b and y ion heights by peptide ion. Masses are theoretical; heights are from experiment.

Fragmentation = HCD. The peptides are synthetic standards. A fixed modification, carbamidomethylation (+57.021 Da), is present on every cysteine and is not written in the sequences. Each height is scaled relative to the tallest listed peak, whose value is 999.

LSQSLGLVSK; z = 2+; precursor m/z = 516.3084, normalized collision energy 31
- 147.113 / 151 y1
- 201.123 / 999 b2
- 234.145 / 255 y2
- 329.182 / 109 b3
- 333.213 / 207 y3
- 416.250 / 11 y8²⁺
- 446.297 / 22 y4
- 503.319 / 150 y5
- 586.320 / 31 b6
- 616.403 / 121 y6
- 699.404 / 9 b7
- 703.435 / 336 y7
- 831.493 / 160 y8
- 918.525 / 305 y9

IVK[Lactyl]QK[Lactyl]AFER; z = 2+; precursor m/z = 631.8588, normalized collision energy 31
- 175.119 / 257 y1
- 213.160 / 254 b2
- 304.162 / 102 y2
- 361.695 / 2 y5²⁺
- 371.229 / 2 b5²⁺
- 406.747 / 2 b6²⁺
- 413.276 / 192 b3
- 425.725 / 5 y6²⁺
- 451.230 / 176 y3
- 522.267 / 365 y4
- 525.783 / 491 y7²⁺
- 541.334 / 28 b4
- 575.317 / 97 y8²⁺
- 722.383 / 491 y5
- 741.451 / 21 b5
- 812.488 / 17 b6
- 850.442 / 748 y6
- 1050.558 / 999 y7
- 1149.626 / 147 y8

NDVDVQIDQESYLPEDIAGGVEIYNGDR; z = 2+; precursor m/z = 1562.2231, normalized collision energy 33
- 175.119 / 231 y1
- 230.077 / 287 b2
- 329.146 / 256 b3
- 347.167 / 145 y3
- 444.173 / 521 b4
- 461.210 / 159 y4
- 543.241 / 272 b5
- 624.274 / 326 y5
- 671.299 / 130 b6
- 737.358 / 222 y6
- 784.384 / 193 b7
- 866.400 / 197 y7
- 1022.490 / 127 y9
- 1079.512 / 354 y10
- 1150.549 / 378 y11
- 1263.633 / 319 y12
- 1378.660 / 122 y13
- 1604.755 / 999 y15
- 1717.839 / 226 y16

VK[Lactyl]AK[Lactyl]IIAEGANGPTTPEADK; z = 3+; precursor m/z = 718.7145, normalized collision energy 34
- 147.113 / 144 y1
- 262.140 / 110 y2
- 286.176 / 52 b4²⁺
- 300.192 / 273 b2
- 333.177 / 170 y3
- 342.718 / 46 b5²⁺
- 371.229 / 250 b3
- 399.260 / 99 b6²⁺
- 429.714 / 153 y8²⁺
- 434.779 / 151 b7²⁺
- 462.219 / 59 y4
- 499.300 / 30 b8²⁺
- 559.272 / 999 y5
- 571.345 / 443 b4
- 648.862 / 48 b12²⁺
- 660.320 / 256 y6
- 684.429 / 617 b5
- 761.368 / 113 y7
- 797.513 / 203 b6
- 858.420 / 445 y8
- 868.550 / 89 b7
- 915.442 / 394 y9
- 1029.485 / 301 y10
- 1100.522 / 44 y11
- 1157.543 / 127 y12
- 1286.586 / 72 y13
- 1357.623 / 37 y14

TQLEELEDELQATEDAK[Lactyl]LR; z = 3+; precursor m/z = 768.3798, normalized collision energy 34
- 175.119 / 309 y1
- 230.114 / 540 b2
- 288.203 / 172 y2
- 343.198 / 142 b3
- 472.240 / 152 b4
- 488.319 / 164 y3
- 559.356 / 483 y4
- 601.283 / 189 b5
- 674.383 / 554 y5
- 714.367 / 141 b6
- 803.426 / 495 y6
- 843.409 / 115 b7
- 904.473 / 860 y7
- 958.436 / 106 b8
- 975.511 / 999 y8
- 1087.479 / 182 b9
- 1103.569 / 367 y9
- 1200.563 / 24 b10
- 1216.653 / 74 y10

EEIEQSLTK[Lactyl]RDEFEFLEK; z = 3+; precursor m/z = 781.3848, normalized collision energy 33
- 147.113 / 660 y1
- 259.092 / 999 b2
- 276.155 / 611 y2
- 372.177 / 105 b3
- 389.239 / 369 y3
- 536.308 / 414 y4
- 665.350 / 147 y5
- 706.856 / 155 y10²⁺
- 757.380 / 590 y11²⁺
- 813.922 / 301 y12²⁺
- 857.438 / 818 y13²⁺
- 921.468 / 563 y14²⁺
- 985.989 / 905 y15²⁺
- 1042.531 / 587 y16²⁺
- 1056.488 / 109 y8

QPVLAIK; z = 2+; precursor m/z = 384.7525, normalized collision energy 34
- 147.113 / 999 y1
- 226.119 / 18 b2
- 260.197 / 483 y2
- 320.723 / 53 y6²⁺
- 325.187 / 11 b3
- 331.234 / 487 y3
- 444.318 / 443 y4
- 509.308 / 12 b5
- 543.386 / 253 y5
- 622.392 / 23 b6
- 640.439 / 21 y6

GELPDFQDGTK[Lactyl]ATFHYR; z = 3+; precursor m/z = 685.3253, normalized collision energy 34
- 175.119 / 276 y1
- 187.071 / 967 b2
- 238.124 / 60 y3²⁺
- 300.155 / 138 b3
- 311.658 / 45 y4²⁺
- 338.182 / 386 y2
- 362.182 / 57 y5²⁺
- 397.208 / 12 b4
- 397.701 / 55 y6²⁺
- 475.241 / 511 y3
- 497.759 / 109 y7²⁺
- 548.283 / 46 y8²⁺
- 576.793 / 193 y9²⁺
- 622.310 / 471 y4
- 634.307 / 161 y10²⁺
- 659.304 / 8 b6
- 698.336 / 127 y11²⁺
- 723.357 / 832 y5
- 771.870 / 355 y12²⁺
- 794.394 / 999 y6
- 829.384 / 246 y13²⁺
- 877.910 / 657 y14²⁺
- 934.452 / 72 y15²⁺
- 994.510 / 499 y7
- 1095.558 / 204 y8
- 1152.580 / 827 y9
- 1267.607 / 759 y10
- 1395.665 / 218 y11
- 1542.734 / 97 y12
- 1657.760 / 52 y13

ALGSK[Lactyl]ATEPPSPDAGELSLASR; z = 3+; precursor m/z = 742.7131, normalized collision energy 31
- 175.119 / 999 y1
- 185.128 / 57 b2
- 242.150 / 94 b3
- 262.151 / 91 y2
- 329.182 / 17 b4
- 333.188 / 69 y3
- 351.195 / 5 b7²⁺
- 446.272 / 70 y4
- 512.769 / 26 b10²⁺
- 529.298 / 53 b5
- 533.304 / 176 y5
- 558.288 / 263 y11²⁺
- 600.335 / 117 b6
- 646.388 / 111 y6
- 698.857 / 314 y14²⁺
- 701.383 / 39 b7
- 726.354 / 83 b15²⁺
- 775.431 / 56 y7
- 830.425 / 101 b8
- 832.452 / 124 y8
- 903.489 / 92 y9
- 927.478 / 5 b9
- 1018.516 / 163 y10
- 1111.563 / 33 b11
- 1115.569 / 114 y11
- 1202.601 / 8 y12
- 1299.654 / 42 y13
- 1396.707 / 6 y14

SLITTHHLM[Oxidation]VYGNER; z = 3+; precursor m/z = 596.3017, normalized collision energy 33
- 175.119 / 626 y1
- 201.123 / 999 b2
- 314.207 / 130 b3
- 475.226 / 247 y4
- 567.772 / 313 y9²⁺
- 636.301 / 519 y10²⁺
- 638.289 / 325 y5
- 686.825 / 255 y11²⁺
- 737.349 / 858 y12²⁺
- 737.358 / 858 y6
- 790.421 / 98 b7
- 793.891 / 658 y13²⁺
- 884.393 / 179 y7
- 997.477 / 311 y8
- 1134.536 / 282 y9

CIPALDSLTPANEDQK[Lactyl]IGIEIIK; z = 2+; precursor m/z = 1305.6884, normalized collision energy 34
- 147.113 / 144 y1
- 260.197 / 171 y2
- 373.281 / 129 y3
- 502.324 / 288 y4
- 615.408 / 86 y5
- 672.429 / 627 y6
- 785.513 / 277 y7
- 820.449 / 92 y14²⁺
- 870.973 / 35 y15²⁺
- 985.629 / 107 y8
- 1113.688 / 113 y9
- 1228.715 / 112 y10
- 1357.757 / 71 y11
- 1471.800 / 87 y12
- 1542.837 / 39 y13
- 1639.890 / 999 y14
- 1740.938 / 255 y15

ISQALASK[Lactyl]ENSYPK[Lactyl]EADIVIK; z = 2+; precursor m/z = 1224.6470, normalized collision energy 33
- 147.113 / 455 y1
- 329.182 / 491 b3
- 400.219 / 511 b4
- 1084.625 / 999 y9
- 1790.881 / 703 b15

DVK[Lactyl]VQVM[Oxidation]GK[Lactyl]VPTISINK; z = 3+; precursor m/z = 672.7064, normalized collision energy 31
- 147.113 / 999 y1
- 208.113 / 11 b3²⁺
- 215.103 / 110 b2
- 261.156 / 135 y2
- 338.205 / 14 y6²⁺
- 371.211 / 53 b6²⁺
- 374.240 / 35 y3
- 386.732 / 263 y7²⁺
- 415.219 / 277 b3
- 461.272 / 143 y4
- 473.239 / 43 b8²⁺
- 514.287 / 117 b4
- 573.297 / 3 b9²⁺
- 574.356 / 70 y5
- 642.346 / 111 b5
- 675.404 / 48 y6
- 721.882 / 13 b12²⁺
- 741.414 / 129 b6
- 772.456 / 654 y7
- 778.424 / 37 b13²⁺
- 871.525 / 138 y8
- 888.450 / 107 b7
- 901.508 / 69 y15²⁺
- 945.471 / 31 b8
- 1128.662 / 4 y10
- 1374.766 / 30 y12